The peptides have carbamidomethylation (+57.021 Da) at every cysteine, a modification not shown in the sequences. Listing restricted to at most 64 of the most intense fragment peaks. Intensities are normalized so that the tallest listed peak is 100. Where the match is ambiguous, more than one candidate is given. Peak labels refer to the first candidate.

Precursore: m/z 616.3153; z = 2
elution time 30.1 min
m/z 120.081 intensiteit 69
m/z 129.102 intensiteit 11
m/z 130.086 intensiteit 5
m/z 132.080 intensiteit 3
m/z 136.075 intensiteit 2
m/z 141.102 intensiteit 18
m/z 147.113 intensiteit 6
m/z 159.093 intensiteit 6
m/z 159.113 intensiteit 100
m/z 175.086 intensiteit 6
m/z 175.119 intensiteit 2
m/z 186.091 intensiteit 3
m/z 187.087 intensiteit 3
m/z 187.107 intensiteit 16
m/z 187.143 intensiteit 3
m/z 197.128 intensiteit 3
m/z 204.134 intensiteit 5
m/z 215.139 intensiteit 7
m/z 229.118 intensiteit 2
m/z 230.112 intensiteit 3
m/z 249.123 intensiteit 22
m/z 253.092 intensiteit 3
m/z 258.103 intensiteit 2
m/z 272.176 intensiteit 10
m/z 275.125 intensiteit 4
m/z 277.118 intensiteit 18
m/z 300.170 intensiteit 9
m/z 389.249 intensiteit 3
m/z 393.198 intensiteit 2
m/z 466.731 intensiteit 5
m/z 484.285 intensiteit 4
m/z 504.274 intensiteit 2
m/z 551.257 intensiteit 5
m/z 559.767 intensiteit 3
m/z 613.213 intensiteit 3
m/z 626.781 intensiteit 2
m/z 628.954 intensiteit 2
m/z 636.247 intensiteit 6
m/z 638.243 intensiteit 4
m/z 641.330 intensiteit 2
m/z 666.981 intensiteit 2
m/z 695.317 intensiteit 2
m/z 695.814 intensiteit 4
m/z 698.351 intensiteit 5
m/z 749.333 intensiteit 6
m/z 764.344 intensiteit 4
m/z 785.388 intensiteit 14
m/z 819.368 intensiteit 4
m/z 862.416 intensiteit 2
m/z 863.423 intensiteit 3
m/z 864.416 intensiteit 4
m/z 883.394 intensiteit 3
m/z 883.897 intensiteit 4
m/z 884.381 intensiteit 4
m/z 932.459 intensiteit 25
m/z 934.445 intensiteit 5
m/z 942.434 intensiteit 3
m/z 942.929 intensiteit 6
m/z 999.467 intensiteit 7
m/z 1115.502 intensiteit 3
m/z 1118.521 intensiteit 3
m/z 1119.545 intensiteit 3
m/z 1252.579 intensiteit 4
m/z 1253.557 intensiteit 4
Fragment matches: 175.119 y(1) +R, 389.249 y(3) +IT, 504.274 y(4) +D, 641.330 y(5) +H, 698.351 y(6) +G, 785.388 y(7) +S, 393.198 y(7)++, 932.459 y(8) +F, 466.731 y(8)++, 1118.521 y(9) +W, 559.767 y(9)++, 300.170 b(2) +IW, 551.257 y(9)-NH3++, 272.176 a(2), 120.081 immonium F, 159.093 immonium W
Top candidate: IWFSGHDITR (confidence 99%)
Elemental formula: C57H82N16O15; Precursor error: +1.2 ppm; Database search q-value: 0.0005; Source protein: Cell division ATP-binding protein FtsE (ftsE, P0A9R9); Residues: 59-68; Order not fixed by the main ion series: I8-T9

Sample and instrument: Species listed for the study: Escherichia coli and Saccharomyces cerevisiae. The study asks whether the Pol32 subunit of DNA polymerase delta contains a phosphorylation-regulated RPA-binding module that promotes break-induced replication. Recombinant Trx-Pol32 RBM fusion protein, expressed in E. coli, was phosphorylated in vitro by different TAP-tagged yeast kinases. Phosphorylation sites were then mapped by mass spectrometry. The sample: material: recombinant Trx-Pol32 RBM (aa 248-264) fusion protein expressed in E. coli; treatment: in vitro kinase reaction with TAP-tagged Cdc7. Proteins were proteolysed with trypsin. Instrument = Orbitrap Exploris 480; fragmentation = HCD.